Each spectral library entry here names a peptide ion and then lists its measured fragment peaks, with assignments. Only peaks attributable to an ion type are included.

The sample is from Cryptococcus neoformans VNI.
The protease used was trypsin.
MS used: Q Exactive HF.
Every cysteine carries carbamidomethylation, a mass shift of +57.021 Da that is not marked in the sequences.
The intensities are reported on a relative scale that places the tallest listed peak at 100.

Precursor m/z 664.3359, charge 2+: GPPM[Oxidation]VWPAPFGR
70.066, 53 <imm(P)>;
72.081, 59 <imm(V)>;
104.053, 8 <imm(M)>;
120.081, 18 <imm(F)>;
127.087, 100 <a2>;
155.081, 80 <b2>;
159.092, 10 <imm(W)>;
175.119, 15 <y1>;
252.134, 10 <b3>;
335.171, 7 <b4-64>;
399.169, 23 <b4>;
434.239, 15 <b5-64>;
470.242, 7 <a5>;
476.261, 19 <y4>;
498.237, 39 <b5>;
547.298, 8 <y5>;
587.295, 8 <y10^2>;
620.318, 11 <b6-64>;
644.350, 90 <y6>;
656.323, 7 <a6>;
684.315, 20 <b6>;
830.434, 16 <y7>
How sure: near certain, 99%

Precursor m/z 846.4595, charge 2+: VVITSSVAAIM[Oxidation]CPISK
72.081, 31 <imm(V)>;
86.097, 64 <imm(L/I)>;
129.102, 14 <y1-18>;
147.113, 32 <y1>;
171.149, 38 <a2>;
185.165, 11 <internal-VI-28>;
199.144, 100 <b2>;
213.159, 17 <internal-VI>;
215.138, 24 <internal-IT>;
234.144, 28 <y2>;
312.227, 32 <b3>;
395.263, 13 <b4-18>;
413.274, 30 <b4>;
444.281, 40 <y4>;
482.295, 26 <b5-18>;
500.307, 10 <b5>;
569.328, 31 <b6-18>;
587.339, 10 <b6>;
604.311, 26 <y5>;
668.396, 18 <b7-18>;
751.345, 24 <y6>;
864.430, 8 <y7>;
1006.500, 10 <y9>
How sure: near certain, 99%